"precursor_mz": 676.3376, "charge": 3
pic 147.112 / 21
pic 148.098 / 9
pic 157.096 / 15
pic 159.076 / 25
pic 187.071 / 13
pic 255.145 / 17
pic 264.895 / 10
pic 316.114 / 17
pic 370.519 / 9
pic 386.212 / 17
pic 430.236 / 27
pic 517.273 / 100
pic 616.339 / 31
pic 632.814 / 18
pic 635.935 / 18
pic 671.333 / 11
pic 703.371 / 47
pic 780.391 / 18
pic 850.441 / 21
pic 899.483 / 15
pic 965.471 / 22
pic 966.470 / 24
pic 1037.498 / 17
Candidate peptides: {"KLQNMGINYDFSVSGTPR": "highly likely, 90%"}
Molecular formula: C88H139N25O28S
Calculated mass: 2025.9942 Da
Explained intensity: 63%
Bond coverage: 7 of 17
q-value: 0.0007
Taxon: Caenorhabditis elegans
Order not shown by the fragments: K1-N8, G15-R18
Fragment matches:
- 159.076: int. GT
- 255.145: y2-NH3
- 430.236: y4
- 517.273: y5
- 616.339: y6
- 703.371: y7
- 850.441: y8
- 899.483: b8
- 965.471: y9
- 966.470: y9 iso1

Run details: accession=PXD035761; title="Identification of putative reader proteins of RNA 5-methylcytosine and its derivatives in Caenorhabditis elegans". The biological source of the sample is Caenorhabditis elegans. Proteins were subjected to digestion with trypsin. The peptides were measured on Q Exactive. Multiply charged fragments may be listed at their singly charged m/z, since the data were charge-deconvoluted.